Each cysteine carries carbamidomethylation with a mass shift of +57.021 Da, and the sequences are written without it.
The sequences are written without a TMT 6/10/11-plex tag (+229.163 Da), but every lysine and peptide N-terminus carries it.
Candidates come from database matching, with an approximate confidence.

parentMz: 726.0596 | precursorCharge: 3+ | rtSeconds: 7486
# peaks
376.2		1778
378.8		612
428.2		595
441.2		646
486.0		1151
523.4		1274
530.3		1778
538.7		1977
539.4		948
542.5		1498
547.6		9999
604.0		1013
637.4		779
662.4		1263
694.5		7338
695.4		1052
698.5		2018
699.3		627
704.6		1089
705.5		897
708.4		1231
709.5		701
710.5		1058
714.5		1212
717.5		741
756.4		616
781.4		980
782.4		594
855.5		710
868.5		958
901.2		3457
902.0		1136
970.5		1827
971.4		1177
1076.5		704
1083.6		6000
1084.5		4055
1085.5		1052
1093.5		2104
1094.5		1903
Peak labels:
m/z 376.2: y1
m/z 523.4: y2
m/z 637.4: y3
m/z 694.5: y4
m/z 781.4: y5
m/z 868.5: y6
m/z 1093.5: y8
m/z 547.6: y8++
m/z 604.0: y9++
m/z 530.3: b3
m/z 756.4: b5
m/z 378.8: b5++
m/z 855.5: b6
m/z 428.2: b6++
m/z 970.5: b7
m/z 486.0: b7++
m/z 1083.6: b8
m/z 542.5: b8++
m/z 698.5: b11++
m/z 901.2: b15++
m/z 1076.5: y8-NH3
m/z 695.4: y4 isotope
m/z 782.4: y5 isotope
m/z 971.4: b7 isotope
m/z 1084.5: b8 isotope
Call: ATQPEVDLPQSSGNFK [almost certain]
Mods: only the fixed ones | Formula: C90[13C]8H156N22[15N]2O31 | Monoisotopic mass: 2175.1577 Da | Precursor error: -0.4 ppm | Matched intensity: 77% | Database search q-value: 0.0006 | Protein match: Sharpin (Sharpin, Q91WA6) | Residues: 153-168

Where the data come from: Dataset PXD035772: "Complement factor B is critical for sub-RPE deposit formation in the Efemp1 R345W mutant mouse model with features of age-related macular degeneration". Source organism: Mus musculus. Protease for the digest: trypsin. For these measurements the instrument was Orbitrap Fusion Lumos and fragmentation was done by CID. Expect fragment mass errors of up to 0.5 m/z.